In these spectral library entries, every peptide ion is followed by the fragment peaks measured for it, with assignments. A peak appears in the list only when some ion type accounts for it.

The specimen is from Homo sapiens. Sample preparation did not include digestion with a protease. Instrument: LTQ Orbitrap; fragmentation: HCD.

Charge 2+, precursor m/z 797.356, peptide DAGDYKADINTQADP
1478.626(24) (b14)
1292.565(12) (b12)
1164.508(14) (b11)
1063.459(25) (b10)
949.423(47) (b9)
836.340(36) (b8)
721.314(22) (b7)
703.298(11) (b7-H2O)
650.275(11) (b6)
582.763(19) (b11²⁺)
573.756(22) (b11-H2O²⁺)
522.182(15) (b5)
359.117(29) (b4)
315.128(17) (internal QAD)
244.091(15) (b3)
231.096(52) (y2)
230.112(20) (internal TQ)
213.086(12) (y2-H2O)
187.071(45) (b2)
159.076(33) (a2)
136.075(27) (immonium Y)
116.070(100) (y1)
Posterior probability: 0.99

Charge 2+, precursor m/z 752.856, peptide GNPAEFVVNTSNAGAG
814.406(35) (b8)
797.380(22) (b8-NH3)
790.366(17) (y9)
715.338(75) (b7)
698.311(62) (b7-NH3)
691.297(21) (y8)
643.342(31) (internal PAEFVV)
616.270(74) (b6)
599.242(65) (b6-NH3)
577.256(15) (y7)
544.275(49) (internal PAEFV)
469.202(45) (b5)
452.176(51) (b5-NH3)
445.206(58) (internal PAEF)
389.176(16) (y5)
340.160(34) (b4)
323.134(28) (b4-NH3)
315.165(14) (internal VNT)
298.138(100) (internal PAE)
275.134(18) (y4)
269.123(27) (b3)
216.097(19) (internal NT)
204.097(21) (y3)
186.087(20) (y3-H2O)
172.071(27) (b2)
169.097(40) (internal PA)
147.076(35) (y2)
129.065(36) (y2-H2O)
120.080(16) (immonium F)
Posterior probability: 0.99

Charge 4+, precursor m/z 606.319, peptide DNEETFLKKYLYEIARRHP
843.988(22) (y13²⁺)
787.451(35) (y12²⁺)
731.729(100) (y17³⁺)
723.404(47) (y11²⁺)
688.716(71) (y16³⁺)
659.354(73) (y10²⁺)
645.701(89) (y15³⁺)
612.020(23) (y14³⁺)
602.311(26) (precursor-NH3⁴⁺ M+1)
602.059(39) (precursor-NH3⁴⁺)
577.826(38) (y9²⁺)
521.282(32) (y8²⁺)
342.092(18) (b3-NH3)
230.076(43) (b2)
213.050(25) (b2-NH3)
202.082(16) (a2)
136.075(32) (immonium Y)
120.080(35) (immonium F)
Posterior probability: 0.99

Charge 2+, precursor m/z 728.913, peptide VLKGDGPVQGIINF
1177.694(40) (b12)
1064.602(77) (b11)
951.522(59) (b10)
894.501(30) (b9)
766.445(25) (b8)
476.264(18) (b10²⁺)
280.128(78) (y2)
263.101(59) (y2-NH3)
213.159(17) (b2)
185.164(33) (a2)
166.085(27) (y1)
120.080(100) (immonium F)
Posterior probability: 0.99